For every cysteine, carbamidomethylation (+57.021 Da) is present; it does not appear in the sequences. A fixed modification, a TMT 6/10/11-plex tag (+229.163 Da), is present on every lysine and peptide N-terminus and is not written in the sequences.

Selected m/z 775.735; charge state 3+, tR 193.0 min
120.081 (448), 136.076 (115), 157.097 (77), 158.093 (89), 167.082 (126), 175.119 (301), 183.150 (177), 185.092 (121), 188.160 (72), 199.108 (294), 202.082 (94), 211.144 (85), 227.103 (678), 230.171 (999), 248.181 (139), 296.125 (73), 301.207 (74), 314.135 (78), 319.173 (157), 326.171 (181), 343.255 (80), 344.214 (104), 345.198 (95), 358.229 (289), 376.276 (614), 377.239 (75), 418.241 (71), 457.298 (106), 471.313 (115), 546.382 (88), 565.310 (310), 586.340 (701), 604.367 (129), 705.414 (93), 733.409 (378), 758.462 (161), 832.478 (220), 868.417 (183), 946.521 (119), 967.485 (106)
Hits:
* QIDFVNSPEVVSTDFVGSR - near certain, 99%
Calculated monoisotopic mass: 2324.1851 Da | Intensity explained: 75% | Bonds covered: 12 of 18 | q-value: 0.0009 | Residues whose order the peaks leave open: S7-V10, S12-D14, G17-S18
Peak assignments:
* 120.081 = imm. F
* 157.097 = VG internal
* 158.093 = y1-NH3
* 167.082 = SP-H2O internal
* 175.119 = y1
* 185.092 = SP internal
* 199.108 = PE-CO internal
* 202.082 = NS internal
* 227.103 = PE internal
* 230.171 = intact tag
* 296.125 = SPE-H2O internal
* 314.135 = SPE internal
* 319.173 = y3
* 326.171 = PEV internal
* 358.229 = b1
* 418.241 = y4
* 471.313 = b2
* 565.310 = y5
* 586.340 = b3
* 705.414 = a4
* 733.409 = b4
* 832.478 = b5
* 868.417 = y8
* 946.521 = b6
* 967.485 = y9

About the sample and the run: The peptides come from proteins digested with trypsin. These are HCD spectra acquired on Q Exactive HF.